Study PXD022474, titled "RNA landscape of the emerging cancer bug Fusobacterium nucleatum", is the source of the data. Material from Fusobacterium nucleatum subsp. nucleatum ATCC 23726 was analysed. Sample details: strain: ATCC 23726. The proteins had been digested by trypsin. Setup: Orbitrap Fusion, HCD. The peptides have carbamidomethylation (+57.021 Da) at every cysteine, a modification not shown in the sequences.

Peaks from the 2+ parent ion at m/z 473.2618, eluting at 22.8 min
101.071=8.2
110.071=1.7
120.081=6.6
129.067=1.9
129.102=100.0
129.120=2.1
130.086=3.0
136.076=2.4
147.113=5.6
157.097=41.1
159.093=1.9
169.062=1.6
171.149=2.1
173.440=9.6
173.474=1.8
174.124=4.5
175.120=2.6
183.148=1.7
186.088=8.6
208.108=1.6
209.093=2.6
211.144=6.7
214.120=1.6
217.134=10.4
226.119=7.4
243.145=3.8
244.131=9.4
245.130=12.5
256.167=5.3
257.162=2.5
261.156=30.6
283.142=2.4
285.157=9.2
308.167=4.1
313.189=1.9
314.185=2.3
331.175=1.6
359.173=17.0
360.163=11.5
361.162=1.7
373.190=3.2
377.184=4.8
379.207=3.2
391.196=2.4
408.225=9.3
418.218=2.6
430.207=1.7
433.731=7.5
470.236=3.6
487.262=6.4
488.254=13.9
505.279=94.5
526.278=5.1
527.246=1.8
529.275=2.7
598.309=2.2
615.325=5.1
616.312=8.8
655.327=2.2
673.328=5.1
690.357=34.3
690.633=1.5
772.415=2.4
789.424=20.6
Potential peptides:
* GVVGQPFNK (0.99)
PTMs: none
Elemental formula: C43H68N12O12
Error: +1.1 ppm
Cleavages seen: 7 of 8
Organism: Fusobacterium nucleatum
Interpreted peaks: 101.071: imm. Q, 120.081: imm. F, 129.102: a2, 130.086: y1-NH3, 147.113: y1, 157.097: b2, 186.088: internal GQ, 217.134: internal PF-CO, 226.119: internal QP, 243.145: y2-H2O, 244.131: y2-NH3, 245.130: internal PF, 256.167: b3, 261.156: y2, 283.142: internal GQP, 285.157: internal VGQ, 313.189: b4, 359.173: internal PFN, 373.190: internal QPF, 391.196: y3-NH3, 408.225: y3, 430.207: internal GQPF, 488.254: y4-NH3, 505.279: y4, 616.312: y5-NH3, 673.328: y6-NH3, 690.357: y6, 789.424: y7